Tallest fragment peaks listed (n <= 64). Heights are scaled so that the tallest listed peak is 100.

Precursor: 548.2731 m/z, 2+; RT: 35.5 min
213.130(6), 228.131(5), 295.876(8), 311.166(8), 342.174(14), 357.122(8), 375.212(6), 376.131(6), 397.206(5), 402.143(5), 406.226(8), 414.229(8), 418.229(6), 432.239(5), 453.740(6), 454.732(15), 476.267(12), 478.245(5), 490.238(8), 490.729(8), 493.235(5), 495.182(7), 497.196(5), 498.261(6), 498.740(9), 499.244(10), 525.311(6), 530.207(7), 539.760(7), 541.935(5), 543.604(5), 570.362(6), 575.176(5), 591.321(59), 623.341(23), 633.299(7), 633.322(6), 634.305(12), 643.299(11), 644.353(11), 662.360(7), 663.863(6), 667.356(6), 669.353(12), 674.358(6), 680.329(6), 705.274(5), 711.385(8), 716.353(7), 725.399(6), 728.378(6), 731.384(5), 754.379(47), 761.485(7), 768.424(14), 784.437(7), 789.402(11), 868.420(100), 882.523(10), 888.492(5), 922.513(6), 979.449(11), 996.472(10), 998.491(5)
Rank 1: VQNMFTDLK
ID confidence: 99%
Modified residues: none | Chemical formula: C48H78N12O15S | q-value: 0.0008
Peak identities: 228.131 b2, 342.174 b3, 476.267 y4, 498.740 y8^2+, 499.244 y8^2+ M+1, 539.760 prec-NH3^2+, 623.341 y5, 754.379 y6, 868.420 y7, 979.449 y8-NH3, 996.472 y8

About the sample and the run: Protein digestion was performed with trypsin.